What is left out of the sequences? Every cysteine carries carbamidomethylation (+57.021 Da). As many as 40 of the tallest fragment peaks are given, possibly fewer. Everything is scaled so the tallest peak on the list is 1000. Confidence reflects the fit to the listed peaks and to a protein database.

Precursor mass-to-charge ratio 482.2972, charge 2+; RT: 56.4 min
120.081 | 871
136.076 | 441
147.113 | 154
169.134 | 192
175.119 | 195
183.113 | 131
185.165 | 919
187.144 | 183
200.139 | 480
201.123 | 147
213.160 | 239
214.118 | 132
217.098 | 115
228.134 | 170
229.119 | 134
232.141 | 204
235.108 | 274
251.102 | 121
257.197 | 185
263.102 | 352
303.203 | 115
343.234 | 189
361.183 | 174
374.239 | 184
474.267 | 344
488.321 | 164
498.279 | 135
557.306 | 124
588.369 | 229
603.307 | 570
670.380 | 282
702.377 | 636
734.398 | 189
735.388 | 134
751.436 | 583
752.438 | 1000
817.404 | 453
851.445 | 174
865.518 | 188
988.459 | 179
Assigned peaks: 147.11 is y1, 303.20 is y3, 374.24 is y4, 588.37 is y6, 751.44 is y7, 213.16 is b2, 185.17 is a2, 228.13 is internal AGV, 136.08 is imm. Y
Proposed sequence: VLYTIAGVK
Assignment confidence: very strong
PTMs: none
Chemical formula: C46H78N10O12
Calculated mass: 962.5801 Da
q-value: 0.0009
Order not fixed by the main ion series: V1-L2, T4-I5, G7-V8

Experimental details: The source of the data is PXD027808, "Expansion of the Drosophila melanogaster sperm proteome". The sample was sourced from Drosophila melanogaster. Sperm in LDS buffer with reducing agent, 1D SDS-PAGE, in-gel trypsin digestion; nano C18 EASY-spray column, 120 min acetonitrile gradient; Q Exactive, data-dependent Top 20 MS/MS. Experimental condition: strain: w1118; material: sperm from seminal vesicles; time: 7 days old; medium: cornmeal medium. Proteolytic enzyme: trypsin. Spectra were acquired on Q Exactive.